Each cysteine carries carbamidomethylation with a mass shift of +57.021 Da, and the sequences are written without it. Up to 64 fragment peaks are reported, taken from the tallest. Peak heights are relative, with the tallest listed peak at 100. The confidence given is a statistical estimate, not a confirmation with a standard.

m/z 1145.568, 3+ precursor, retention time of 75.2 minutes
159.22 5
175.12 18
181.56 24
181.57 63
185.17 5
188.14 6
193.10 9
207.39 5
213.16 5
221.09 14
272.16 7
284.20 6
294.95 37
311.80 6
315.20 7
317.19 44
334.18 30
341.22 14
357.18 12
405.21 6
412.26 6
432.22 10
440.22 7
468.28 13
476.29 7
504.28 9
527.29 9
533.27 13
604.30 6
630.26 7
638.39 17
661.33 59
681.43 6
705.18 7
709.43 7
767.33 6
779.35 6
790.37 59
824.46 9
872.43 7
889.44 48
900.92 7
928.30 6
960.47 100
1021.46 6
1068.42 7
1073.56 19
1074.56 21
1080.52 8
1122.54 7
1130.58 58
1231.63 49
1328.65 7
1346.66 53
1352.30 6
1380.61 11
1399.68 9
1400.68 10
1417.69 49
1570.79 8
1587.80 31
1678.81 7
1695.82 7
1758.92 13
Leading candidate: GYLVAM[+15.9949]TGDGVNDAPSLK[+42.0106]K[+42.0106]ADTGIAVEGATDAAR [90%]
Modified residues: oxidation on M6, acetylation on K18 and acetylation on K19; Molecular formula: C145H236N40O54S; Intensity explained: 74%; Bonds covered: 19 of 33; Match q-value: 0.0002; Neutral mass: 3433.682 Da; Order not fixed by the main ion series: G1-Y2, V4-A5, M6-A14, P15-K18
Ion assignments:
y(10)	960.47
y(7)	661.33
y(8)	790.37
y(12)	1130.58
y(14)	1346.66
y(15)	1417.69
y(13)	1231.63
y(9)	889.44
y(3)	317.19
y(16)	1587.80
b(3)	334.18
y(11) M+1	1074.56
y(11)	1073.56
y(1)	175.12
int. PSLK[+42.0106]K[+42.0106]	638.39
int. K[+42.0106]K[+42.0106]	341.22
b(2)	221.09
y(5)	533.27
int. PSLK[+42.0106]	468.28
int. K[+42.0106]AD	357.18
b(14)	1380.61
y(4)	432.22
y(15)-H2O M+1	1400.68
y(15)-H2O	1399.68
a(2)	193.10
int. K[+42.0106]K[+42.0106]AD	527.29
b(5)	504.28
y(14)-H2O	1328.65
int. TGI	272.16
int. PSLK[+42.0106]K[+42.0106]A	709.43
a(5)	476.29
y(6)	604.30
int. K[+42.0106]K[+42.0106]A	412.26
int. LK[+42.0106]	284.20
int. LV-CO	185.17
int. LV	213.16

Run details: The analysed material came from Saccharomyces cerevisiae. Conditions of this sample: material: cells; medium: medium lacking leucine and uracil. The enzyme used for digestion was trypsin. Instrument: Orbitrap Eclipse; fragmentation: HCD.